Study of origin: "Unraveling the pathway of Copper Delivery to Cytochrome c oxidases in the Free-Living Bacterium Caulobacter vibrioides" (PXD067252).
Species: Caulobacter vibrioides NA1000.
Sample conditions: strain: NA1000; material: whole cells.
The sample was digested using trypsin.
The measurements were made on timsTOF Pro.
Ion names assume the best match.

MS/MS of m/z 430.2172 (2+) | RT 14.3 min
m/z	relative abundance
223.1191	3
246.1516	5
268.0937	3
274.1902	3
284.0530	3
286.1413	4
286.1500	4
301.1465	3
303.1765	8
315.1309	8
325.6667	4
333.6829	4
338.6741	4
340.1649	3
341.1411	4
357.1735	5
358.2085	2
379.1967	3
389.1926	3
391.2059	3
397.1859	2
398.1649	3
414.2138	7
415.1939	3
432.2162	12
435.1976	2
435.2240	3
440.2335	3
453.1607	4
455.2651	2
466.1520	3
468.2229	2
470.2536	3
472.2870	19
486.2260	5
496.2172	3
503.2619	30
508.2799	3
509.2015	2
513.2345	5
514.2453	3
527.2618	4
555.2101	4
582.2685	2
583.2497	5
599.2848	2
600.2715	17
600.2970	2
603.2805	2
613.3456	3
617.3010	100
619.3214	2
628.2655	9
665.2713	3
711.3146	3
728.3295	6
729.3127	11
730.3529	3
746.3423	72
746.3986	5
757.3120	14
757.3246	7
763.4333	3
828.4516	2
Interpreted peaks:
  246.1516 y2+
  303.1765 y3+
  432.2162 y4+
  503.2619 y5+
  617.3010 y6+
  746.3423 y7+
  357.1735 b3+
  286.1500 y3-NH3+
  414.2138 y4-H2O+
  415.1939 y4-NH3+
  486.2260 y5-NH3+
  599.2848 y6-H2O+
  600.2715 y6-NH3+
  728.3295 y7-H2O+
  729.3127 y7-NH3+
  315.1309 int(ENA)
Sequences that fit:
  IENAEGAR | firm
Modifications: none
Formula: C34H58N12O14
Theoretical neutral mass: 858.4195 Da
Share of listed intensity explained: 62%
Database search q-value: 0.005
Species: Caulobacter vibrioides
Cleavage: one end was not made by the enzyme
Order taken from the database: A7-R8